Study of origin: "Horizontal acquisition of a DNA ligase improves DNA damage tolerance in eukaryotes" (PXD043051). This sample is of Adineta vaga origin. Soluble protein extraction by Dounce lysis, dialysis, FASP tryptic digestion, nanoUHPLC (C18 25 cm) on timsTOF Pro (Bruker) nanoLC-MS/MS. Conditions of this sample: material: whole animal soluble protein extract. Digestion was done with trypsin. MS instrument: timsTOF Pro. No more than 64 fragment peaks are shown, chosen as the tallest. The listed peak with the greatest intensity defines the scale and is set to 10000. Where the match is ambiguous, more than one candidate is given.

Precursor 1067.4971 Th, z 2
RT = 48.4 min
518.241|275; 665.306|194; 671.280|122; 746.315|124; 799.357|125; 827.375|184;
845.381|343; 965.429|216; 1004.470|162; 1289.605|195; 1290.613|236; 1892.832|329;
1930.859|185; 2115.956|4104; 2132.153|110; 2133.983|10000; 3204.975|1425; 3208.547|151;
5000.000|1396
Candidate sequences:
* QLGTC(+57.02)EGVPQVHYFGPC(+57.02)GK (confidence 90%)
Modified residues: carbamidomethylation on C5 and carbamidomethylation on C17 | Monoisotopic mass: 2132.9772 Da | Precursor error: +1.2 ppm | Matched intensity: 62% | Bonds covered: 7 of 18 | Precursor neutral mass: 2132.980 Da | Residues whose order the peaks leave open: Q1-L2, G3-G7, P9-V11, H12-Y13, G15-C17, G18-K19
Identified fragments:
518.241|275 "y5"; 665.306|194 "y6"; 671.280|122 "b6-18"; 746.315|124 "b7"; 799.357|125 "?"; 827.375|184 "b8-18";
845.381|343 "b8"; 965.429|216 "y8"; 1004.470|162 "?"; 1289.605|195 "y11"; 1290.613|236 "y11 13C"; 1892.832|329 "y17";
1930.859|185 "b17"; 2115.956|4104 "?"; 2132.153|110 "?"; 2133.983|10000 "precursor"; 3204.975|1425 "?"; 3208.547|151 "?";
5000.000|1396 "?"